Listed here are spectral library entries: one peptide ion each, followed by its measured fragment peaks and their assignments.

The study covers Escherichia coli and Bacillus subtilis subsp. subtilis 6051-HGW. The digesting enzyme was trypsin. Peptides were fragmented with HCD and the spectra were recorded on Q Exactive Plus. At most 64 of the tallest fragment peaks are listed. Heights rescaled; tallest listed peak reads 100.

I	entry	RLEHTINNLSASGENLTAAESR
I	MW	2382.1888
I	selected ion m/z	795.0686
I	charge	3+
Peak m/z | RelativeIntensity | Ion
----- | ----- | -----
226.149 | 15 | 
399.231 | 21 | b3
427.151 | 16 | 
432.735 | 30 | b7^2
481.248 | 18 | b8-NH3^2
489.760 | 100 | b8^2
523.797 | 19 | 
532.308 | 22 | 
533.267 | 19 | y5
537.795 | 17 | b9-NH3^2
546.302 | 81 | b9^2
572.299 | 20 | 
580.808 | 20 | b10-H2O^2
581.313 | 24 | b10-NH3^2
634.316 | 39 | y6
747.903 | 18 | 
750.425 | 37 | b6
861.439 | 29 | y8
946.917 | 20 | 
978.527 | 18 | b8
990.498 | 29 | y9
1047.507 | 35 | y10
1134.533 | 75 | y11
1205.580 | 39 | y12
1292.601 | 40 | y13
Confidence: near certain, 99%

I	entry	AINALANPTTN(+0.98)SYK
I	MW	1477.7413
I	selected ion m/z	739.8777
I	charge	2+
Peak m/z | RelativeIntensity | Ion
----- | ----- | -----
129.102 | 5 | y1-H2O
147.113 | 5 | y1
153.275 | 3 | 
156.510 | 3 | 
157.134 | 53 | a2
158.092 | 14 | internal NA-CO
159.113 | 4 | 
175.119 | 5 | 
178.595 | 3 | 
185.129 | 27 | b2
186.087 | 22 | internal NA
201.542 | 3 | 
211.145 | 5 | 
228.134 | 6 | internal IN
254.151 | 5 | 
282.144 | 6 | b3-NH3
299.171 | 100 | b3
310.177 | 6 | y2
325.183 | 5 | 
327.167 | 15 | 
342.214 | 20 | a4
353.182 | 17 | b4-NH3
367.233 | 4 | 
370.208 | 89 | b4
396.230 | 4 | 
397.208 | 20 | y3
424.219 | 14 | 
438.271 | 13 | 
441.245 | 18 | 
455.296 | 5 | a5
483.292 | 8 | b5
512.233 | 24 | y4
538.260 | 4 | 
554.328 | 5 | b6
589.002 | 3 | 
606.330 | 4 | 
613.286 | 8 | y5
714.323 | 5 | y6
793.369 | 7 | y7-H2O
810.393 | 8 | 
811.381 | 97 | y7
849.967 | 4 | 
905.444 | 5 | 
907.400 | 4 | 
925.430 | 51 | y8
953.379 | 5 | 
995.466 | 5 | 
996.463 | 82 | y9
1066.485 | 5 | 
1109.544 | 33 | y10
1180.573 | 20 | y11
1294.603 | 13 | 
Confidence: near certain, 99%